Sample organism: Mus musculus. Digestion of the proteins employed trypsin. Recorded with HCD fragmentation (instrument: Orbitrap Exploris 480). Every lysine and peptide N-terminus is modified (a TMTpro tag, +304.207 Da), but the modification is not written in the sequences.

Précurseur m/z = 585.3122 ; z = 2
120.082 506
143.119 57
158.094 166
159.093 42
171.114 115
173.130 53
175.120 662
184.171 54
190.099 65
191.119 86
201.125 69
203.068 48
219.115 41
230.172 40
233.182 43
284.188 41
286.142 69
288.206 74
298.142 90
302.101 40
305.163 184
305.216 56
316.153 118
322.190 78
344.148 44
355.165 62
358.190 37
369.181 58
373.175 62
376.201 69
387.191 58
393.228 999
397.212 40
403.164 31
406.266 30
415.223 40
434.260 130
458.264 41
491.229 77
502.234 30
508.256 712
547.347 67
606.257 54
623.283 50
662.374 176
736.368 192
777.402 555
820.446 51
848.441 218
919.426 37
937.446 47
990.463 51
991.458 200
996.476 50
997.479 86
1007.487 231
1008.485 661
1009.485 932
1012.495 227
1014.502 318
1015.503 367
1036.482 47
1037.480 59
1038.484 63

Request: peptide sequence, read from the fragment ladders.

The 2+ precursor at m/z 585.3122 corresponds to a neutral mass of 1168.610 Da.

With water plus a proton (19.018) as the starting point, the y ladder from the C-terminus reads:
y1 175.120: +156.102 = R
y2 322.190: +147.070 = F
y3 393.228: +71.038 = A
y4 508.256: +115.028 = D
y5 623.283: +115.027 = D
y6 736.368: +113.085 = L/I
Interval from the last y ion to the full peptide (MH+): 433.25 = E with the terminal +304.21

b series, reading in from the N-terminus, initial value a proton (1.007):
b1 434.260: +433.253 = E with the terminal +304.21
b2 547.347: +113.087 = L/I
b3 662.374: +115.027 = D
b4 777.402: +115.028 = D
b5 848.441: +71.039 = A
Step from the final b ion to the whole peptide (MH+ - H2O): 303.17 = a gap that may be F + R (this step gives no order)

Record: peptide ELDDAFR, matched; mass 1168.605 Da, calculated. These steps cannot tell L from I.

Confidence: high, 99%
Annotated peaks: y3 393.228 | y4 508.256 | y1 175.120 | b4 777.402 | immonium F 120.082 | b5 848.441 | y6 736.368 | y2-NH3 305.163 | b3 662.374 | y1-NH3 158.094 | b1 434.260 | internal-AF-CO 191.119 | y2 322.190 | y4-NH3 491.229 | y3-NH3 376.201 | b2 547.347 | intact tag 305.216 | y5-NH3 606.257 | a5 820.446 | y5 623.283 | internal-LDD 344.148 | internal-AF 219.115 | internal-DDA 302.101 | a1 406.266